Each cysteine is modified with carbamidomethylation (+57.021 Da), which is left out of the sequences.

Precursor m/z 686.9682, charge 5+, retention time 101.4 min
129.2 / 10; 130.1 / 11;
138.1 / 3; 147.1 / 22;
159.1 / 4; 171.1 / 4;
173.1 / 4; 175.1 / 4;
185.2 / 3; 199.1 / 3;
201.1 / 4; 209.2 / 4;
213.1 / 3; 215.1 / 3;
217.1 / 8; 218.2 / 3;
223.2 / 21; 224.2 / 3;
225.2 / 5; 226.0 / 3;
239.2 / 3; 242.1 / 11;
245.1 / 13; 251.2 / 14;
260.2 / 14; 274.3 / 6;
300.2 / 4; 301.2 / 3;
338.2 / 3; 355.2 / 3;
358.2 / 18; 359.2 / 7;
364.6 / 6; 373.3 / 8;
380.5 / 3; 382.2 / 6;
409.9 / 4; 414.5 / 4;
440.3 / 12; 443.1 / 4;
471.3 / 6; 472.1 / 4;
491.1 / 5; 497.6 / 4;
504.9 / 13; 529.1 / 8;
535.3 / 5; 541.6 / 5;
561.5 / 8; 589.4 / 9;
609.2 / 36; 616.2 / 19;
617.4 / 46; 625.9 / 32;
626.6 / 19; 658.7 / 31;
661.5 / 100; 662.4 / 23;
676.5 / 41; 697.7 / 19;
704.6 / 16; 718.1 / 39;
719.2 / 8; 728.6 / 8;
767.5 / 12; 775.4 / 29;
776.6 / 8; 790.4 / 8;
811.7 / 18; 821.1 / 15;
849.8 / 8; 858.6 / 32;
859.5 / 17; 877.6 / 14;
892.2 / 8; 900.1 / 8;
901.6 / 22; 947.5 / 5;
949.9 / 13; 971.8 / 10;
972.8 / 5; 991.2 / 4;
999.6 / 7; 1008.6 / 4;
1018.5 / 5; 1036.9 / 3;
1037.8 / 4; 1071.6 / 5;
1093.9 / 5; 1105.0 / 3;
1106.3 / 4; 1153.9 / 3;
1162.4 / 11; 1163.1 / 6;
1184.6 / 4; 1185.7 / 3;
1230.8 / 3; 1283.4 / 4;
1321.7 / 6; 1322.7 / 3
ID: HIEDRLDEIEALVVTHAHEDHIGAIPFLLK (confidence 99%)
Modified residues: none
Error: +0.0 ppm
Backbone bonds with an ion: 16 of 29
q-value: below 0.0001
Protein match: Ribonuclease J (rnj, A0QVT2)
Measured neutral mass: 3429.805 Da
Residues the ladder does not order: H1-I2, E3-D7, I9-E10, T15-D20, A24-I25, P26-F27
Fragment assignments: [(129.2, "y1-H2O+"), (130.1, "y1-NH3+"), (147.1, "y1+"), (223.2, "a2+"), (242.1, "y2-H2O+"), (251.2, "b2+"), (260.2, "y2+"), (373.3, "y3+"), (440.3, "b7++"), (504.9, "b8++"), (617.4, "y5+"), (625.9, "b10++"), (661.5, "b11++"), (718.1, "b12++"), (767.5, "b13++"), (775.4, "b20+++"), (821.1, "b21+++"), (858.6, "y8+"), (859.5, "y8+ isotope"), (877.6, "b23+++"), (900.1, "y16++"), (949.9, "y17++"), (971.8, "b17++ or y9+"), (1008.6, "b8+"), (1162.4, "b20++"), (1321.7, "b11+"), (1322.7, "b11+ isotope")]

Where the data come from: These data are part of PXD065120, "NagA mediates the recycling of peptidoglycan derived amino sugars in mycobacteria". Sampled organism(s): Mycolicibacterium smegmatis. Recorded for this sample: material: whole cells; medium: Middlebrook 7H9; time: mid-exponential phase (OD600 0.8); genotype: wild type. Digestion was done with trypsin. MS instrument: Orbitrap Fusion. Fragments were measured at unit resolution, so match them within 0.5 m/z.